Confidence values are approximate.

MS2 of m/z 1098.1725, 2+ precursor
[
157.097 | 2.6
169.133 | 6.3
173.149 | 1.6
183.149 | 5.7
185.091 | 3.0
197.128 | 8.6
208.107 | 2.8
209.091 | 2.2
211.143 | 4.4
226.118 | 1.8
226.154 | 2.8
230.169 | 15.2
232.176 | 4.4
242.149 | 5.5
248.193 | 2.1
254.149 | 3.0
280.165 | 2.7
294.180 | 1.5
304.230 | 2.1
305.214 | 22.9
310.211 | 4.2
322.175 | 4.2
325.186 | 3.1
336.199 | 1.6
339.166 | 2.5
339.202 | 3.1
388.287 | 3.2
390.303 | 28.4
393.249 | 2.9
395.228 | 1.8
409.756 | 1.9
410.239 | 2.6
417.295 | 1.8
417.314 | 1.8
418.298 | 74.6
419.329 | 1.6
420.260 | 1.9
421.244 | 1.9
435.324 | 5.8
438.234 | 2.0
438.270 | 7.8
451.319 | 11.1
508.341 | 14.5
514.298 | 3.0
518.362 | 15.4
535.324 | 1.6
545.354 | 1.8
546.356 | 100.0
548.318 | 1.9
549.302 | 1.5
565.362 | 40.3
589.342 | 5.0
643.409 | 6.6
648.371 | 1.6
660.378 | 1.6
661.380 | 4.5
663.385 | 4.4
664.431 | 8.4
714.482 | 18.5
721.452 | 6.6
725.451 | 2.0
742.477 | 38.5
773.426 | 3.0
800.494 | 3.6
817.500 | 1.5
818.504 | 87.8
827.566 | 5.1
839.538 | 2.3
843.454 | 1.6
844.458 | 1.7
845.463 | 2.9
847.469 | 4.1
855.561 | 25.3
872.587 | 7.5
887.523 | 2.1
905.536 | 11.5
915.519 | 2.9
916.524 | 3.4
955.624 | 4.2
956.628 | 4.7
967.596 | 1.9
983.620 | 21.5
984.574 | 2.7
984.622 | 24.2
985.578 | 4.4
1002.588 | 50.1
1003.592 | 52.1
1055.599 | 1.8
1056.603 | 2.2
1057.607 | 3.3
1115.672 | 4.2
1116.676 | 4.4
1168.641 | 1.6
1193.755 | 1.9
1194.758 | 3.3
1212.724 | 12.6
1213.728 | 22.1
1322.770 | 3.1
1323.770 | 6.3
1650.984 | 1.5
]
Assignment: (tmtpro)-LQPVLQPLPSPGVGGK(tmtpro) - 0.99
Molecular formula: C89[13C]14H173N21[15N]4O26
Calculated mass: 2194.3335 Da
Precursor mass error: -1.4 ppm
Intensity explained: 82%
Cleavages seen: 15 of 15
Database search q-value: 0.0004
From protein: Collagen alpha-3(VI) chain (COL6A3, P12111)
Location: 1216-1231
Observed mass: 2194.330 Da
Peak assignments:
internal GV: 157.097
internal PV-CO: 169.133
internal PL-CO: 183.149
internal PS: 185.091
internal PV: 197.128
internal PL: 211.143
internal QP: 226.118
internal LQ: 242.149
internal PGV: 254.149
intact tag: 305.214
internal PVL: 310.211
internal QPV: 325.186
internal PSPG: 339.166
internal LQP: 339.202
a1: 390.303
internal PLPS: 395.228
b1: 418.298
internal PSPGV: 438.234
internal QPVL: 438.270
y1: 451.319
y2: 508.341
a2: 518.362
internal PVLQP: 535.324
b2: 546.356
internal PLPSPG: 549.302
y3: 565.362
b3: 643.409
y4: 664.431
a4: 714.482
y5: 721.452
b4-NH3: 725.451
b4: 742.477
y6: 818.504
a5: 827.566
b5: 855.561
y7-H2O: 887.523
y7: 905.536
a6: 955.624
a6 13C: 956.628
b6: 983.620
y8-H2O: 984.574
b6 13C: 984.622
y8: 1002.588
y8 13C: 1003.592
y9: 1115.672
y9 13C: 1116.676
b8: 1193.755
y10: 1212.724
y11-H2O: 1322.770

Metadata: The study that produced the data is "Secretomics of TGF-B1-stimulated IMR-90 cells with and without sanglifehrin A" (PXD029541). Taxonomy: Homo sapiens. Proteolytic enzyme: trypsin.